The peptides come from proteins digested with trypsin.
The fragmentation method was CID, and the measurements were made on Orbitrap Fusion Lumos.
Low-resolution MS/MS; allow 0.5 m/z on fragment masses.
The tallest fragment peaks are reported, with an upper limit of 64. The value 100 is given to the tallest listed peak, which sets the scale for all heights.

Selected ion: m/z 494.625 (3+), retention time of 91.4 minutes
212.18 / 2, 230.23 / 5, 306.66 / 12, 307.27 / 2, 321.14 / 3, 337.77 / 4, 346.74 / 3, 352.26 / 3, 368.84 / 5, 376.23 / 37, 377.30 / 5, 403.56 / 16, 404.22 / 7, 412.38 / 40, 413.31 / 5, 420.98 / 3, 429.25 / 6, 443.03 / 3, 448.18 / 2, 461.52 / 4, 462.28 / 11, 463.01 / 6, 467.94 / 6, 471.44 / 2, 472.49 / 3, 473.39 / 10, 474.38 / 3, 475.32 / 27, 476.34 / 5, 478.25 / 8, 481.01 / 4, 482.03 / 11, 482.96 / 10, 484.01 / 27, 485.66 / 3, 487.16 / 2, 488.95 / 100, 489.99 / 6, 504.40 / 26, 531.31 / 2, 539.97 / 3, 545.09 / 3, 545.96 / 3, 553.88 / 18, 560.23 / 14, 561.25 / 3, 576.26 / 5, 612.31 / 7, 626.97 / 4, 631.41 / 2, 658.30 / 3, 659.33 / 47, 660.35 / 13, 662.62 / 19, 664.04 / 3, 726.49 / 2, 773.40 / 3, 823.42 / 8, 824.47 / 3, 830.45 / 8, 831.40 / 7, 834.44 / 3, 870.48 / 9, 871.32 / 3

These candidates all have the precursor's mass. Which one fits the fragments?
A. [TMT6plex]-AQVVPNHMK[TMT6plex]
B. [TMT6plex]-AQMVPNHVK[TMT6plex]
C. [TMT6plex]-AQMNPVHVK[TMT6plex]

B fits best.

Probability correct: 0.99
Assignments:
- 306.66: y3^2
- 376.23: y1
- 377.30: y1 13C
- 412.38: y5^2
- 429.25: b2
- 462.28: y6^2
- 475.32: y2
- 476.34: y2 13C
- 488.95: p-H2O^3
- 504.40: b7^2
- 553.88: b8^2
- 560.23: b3
- 561.25: b3 13C
- 612.31: y3
- 659.33: b4
- 660.35: b4 13C
- 726.49: y4
- 823.42: y5
- 824.47: y5 13C
- 870.48: b6
- 871.32: b6 13C